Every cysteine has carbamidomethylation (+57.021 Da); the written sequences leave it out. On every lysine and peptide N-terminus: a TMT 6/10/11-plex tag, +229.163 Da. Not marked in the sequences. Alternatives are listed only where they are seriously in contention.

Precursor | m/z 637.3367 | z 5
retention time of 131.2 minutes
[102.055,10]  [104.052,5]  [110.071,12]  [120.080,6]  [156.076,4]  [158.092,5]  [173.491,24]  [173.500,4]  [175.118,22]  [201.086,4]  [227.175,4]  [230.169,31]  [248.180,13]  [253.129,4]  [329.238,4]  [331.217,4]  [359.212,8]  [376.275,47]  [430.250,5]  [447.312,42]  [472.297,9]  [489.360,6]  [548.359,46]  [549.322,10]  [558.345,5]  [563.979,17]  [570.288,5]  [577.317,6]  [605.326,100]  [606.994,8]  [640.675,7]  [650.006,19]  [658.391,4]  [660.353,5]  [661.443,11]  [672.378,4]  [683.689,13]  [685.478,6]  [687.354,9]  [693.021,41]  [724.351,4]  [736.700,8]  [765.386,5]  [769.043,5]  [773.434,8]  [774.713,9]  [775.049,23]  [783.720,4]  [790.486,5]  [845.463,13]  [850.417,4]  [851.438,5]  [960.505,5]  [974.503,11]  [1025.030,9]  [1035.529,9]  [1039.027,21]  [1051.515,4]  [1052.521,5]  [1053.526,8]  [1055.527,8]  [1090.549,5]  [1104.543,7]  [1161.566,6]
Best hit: VKEMTERLEDEEEMNAELTAK
Match probability: 0.99
Calculated mass: 3181.6455 Da
Bonds covered: 12 of 20
Order not fixed by the main ion series: K2-D10
Annotation:
102.055: Imm-E
104.052: Imm-M
201.086: int(AE)
230.169: tag ion
329.238: b1
376.275: y1
447.312: y2
548.359: y3
563.979: b10(3+)
606.994: b11(3+)
650.006: b12(3+)
661.443: y4
693.021: b13(3+)
736.700: b14(3+)
774.713: b15(3+)
775.049: b15(3+) M+1
790.486: y5
845.463: b10(2+)
974.503: b12(2+)
1039.027: b13(2+)
1104.543: b14(2+)
1161.566: b15(2+)

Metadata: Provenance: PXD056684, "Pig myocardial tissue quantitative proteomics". Source species: Sus scrofa domesticus. Recorded for this sample: strain: Large White; material: myocardial tissue. The proteins had been digested by trypsin. Instrument used: Orbitrap Fusion. Fragmentation used: HCD.